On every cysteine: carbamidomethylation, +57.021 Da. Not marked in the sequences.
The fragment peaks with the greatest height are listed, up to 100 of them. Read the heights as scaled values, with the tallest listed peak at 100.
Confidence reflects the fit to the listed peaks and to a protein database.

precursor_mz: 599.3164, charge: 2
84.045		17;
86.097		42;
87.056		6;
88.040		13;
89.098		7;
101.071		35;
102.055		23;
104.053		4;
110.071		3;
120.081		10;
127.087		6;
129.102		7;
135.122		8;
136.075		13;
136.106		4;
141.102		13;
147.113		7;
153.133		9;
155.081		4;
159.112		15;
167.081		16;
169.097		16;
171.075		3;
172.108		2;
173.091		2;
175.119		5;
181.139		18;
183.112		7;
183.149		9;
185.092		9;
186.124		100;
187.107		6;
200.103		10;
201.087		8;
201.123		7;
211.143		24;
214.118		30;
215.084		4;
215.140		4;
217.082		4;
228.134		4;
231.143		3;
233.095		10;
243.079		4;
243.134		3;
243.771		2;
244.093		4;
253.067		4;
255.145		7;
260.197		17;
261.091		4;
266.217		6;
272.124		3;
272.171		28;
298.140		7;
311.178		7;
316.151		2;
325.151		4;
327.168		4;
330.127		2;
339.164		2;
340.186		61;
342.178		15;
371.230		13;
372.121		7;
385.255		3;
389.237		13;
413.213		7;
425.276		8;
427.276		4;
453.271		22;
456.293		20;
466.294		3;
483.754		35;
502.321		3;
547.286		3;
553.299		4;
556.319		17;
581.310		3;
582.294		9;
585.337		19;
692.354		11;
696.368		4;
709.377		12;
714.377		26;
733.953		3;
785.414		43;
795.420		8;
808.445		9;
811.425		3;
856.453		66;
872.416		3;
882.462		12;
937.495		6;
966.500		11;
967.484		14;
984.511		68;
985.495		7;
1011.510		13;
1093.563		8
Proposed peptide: NVQAAEEALPR
Estimated confidence: 0.99
Close rivals: none close
PTMs: none
Chemical formula: C50H84N16O18
Monoisotopic mass: 1196.6149 Da
Precursor mass error: +2.8 ppm
Intensity explained: 55%
Cleavages seen: 9 of 10
Protein: Glycerol-3-phosphate dehydrogenase, mitochondrial (GPD2, P43304)
Taxon: Homo sapiens
Precursor neutral mass: 1196.618 Da
Matched peaks: 175.119 y1, 272.171 y2, 385.255 y3, 456.293 y4, 585.337 y5, 714.377 y6, 785.414 y7, 856.453 y8, 984.511 y9, 214.118 b2, 342.178 b3, 413.213 b4, 255.145 y2-NH3, 696.368 y6-H2O, 966.500 y9-H2O, 967.484 y9-NH3, 483.754 y9-H2O²⁺, 325.151 b3-NH3, 87.056 a1, 186.124 a2, 172.108 QA-CO internal, 173.091 AE-CO internal, 183.149 LP-CO internal, 200.103 QA internal, 201.087 AE internal, 211.143 LP internal, 228.134 VQ internal, 272.124 AAE internal, 330.127 AEE internal, 84.045 imm(E-H2O), 86.097 imm(L/I), 101.071 imm(Q), 102.055 imm(E)

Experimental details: Sample source (organism): Homo sapiens. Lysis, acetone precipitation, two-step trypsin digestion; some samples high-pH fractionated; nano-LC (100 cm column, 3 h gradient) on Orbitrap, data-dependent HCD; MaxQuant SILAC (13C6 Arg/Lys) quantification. Peptide fragmentation: HCD.